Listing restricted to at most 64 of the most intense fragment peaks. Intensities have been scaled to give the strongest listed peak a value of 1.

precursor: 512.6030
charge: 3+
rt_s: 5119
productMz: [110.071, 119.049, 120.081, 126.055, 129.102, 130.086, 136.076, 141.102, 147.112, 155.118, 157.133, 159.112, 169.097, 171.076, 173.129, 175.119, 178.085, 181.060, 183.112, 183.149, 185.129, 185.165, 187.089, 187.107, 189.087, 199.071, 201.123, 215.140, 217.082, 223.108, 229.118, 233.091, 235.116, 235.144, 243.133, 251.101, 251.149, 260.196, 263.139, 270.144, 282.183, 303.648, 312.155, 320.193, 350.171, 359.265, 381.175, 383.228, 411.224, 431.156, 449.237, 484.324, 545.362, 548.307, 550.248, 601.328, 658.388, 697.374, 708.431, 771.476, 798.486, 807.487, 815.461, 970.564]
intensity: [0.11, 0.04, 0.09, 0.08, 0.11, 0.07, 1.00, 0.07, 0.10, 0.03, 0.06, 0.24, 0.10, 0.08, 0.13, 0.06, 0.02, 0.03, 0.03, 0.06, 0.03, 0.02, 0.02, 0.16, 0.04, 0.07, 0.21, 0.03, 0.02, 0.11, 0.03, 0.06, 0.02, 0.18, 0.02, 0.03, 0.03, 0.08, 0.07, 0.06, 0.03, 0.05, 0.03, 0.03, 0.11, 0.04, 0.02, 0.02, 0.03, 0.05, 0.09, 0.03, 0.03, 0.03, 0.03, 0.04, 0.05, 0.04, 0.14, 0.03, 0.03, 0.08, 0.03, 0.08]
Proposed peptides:
- ESYSVYVYK[+58.0055]VLK 0.75
Neutral mass: 1534.787 Da
Explained peaks: 136.076 (Imm-Y); 708.431 (y5); 350.171 (internal YSV); 129.102 (y1-H2O); 147.112 (y1); 449.237 (internal VYK[+58.0055]); 970.564 (y7); 807.487 (y6); 260.196 (y2); 130.086 (y1-NH3); 199.071 (b2-H2O); 359.265 (y3); 189.087 (a2); 545.362 (y4); 548.307 (internal VYK[+58.0055]V); 217.082 (b2)

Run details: The study covers Caenorhabditis elegans and Homo sapiens. The protease used was trypsin. The spectra come from Q Exactive HF, and fragmentation was by HCD.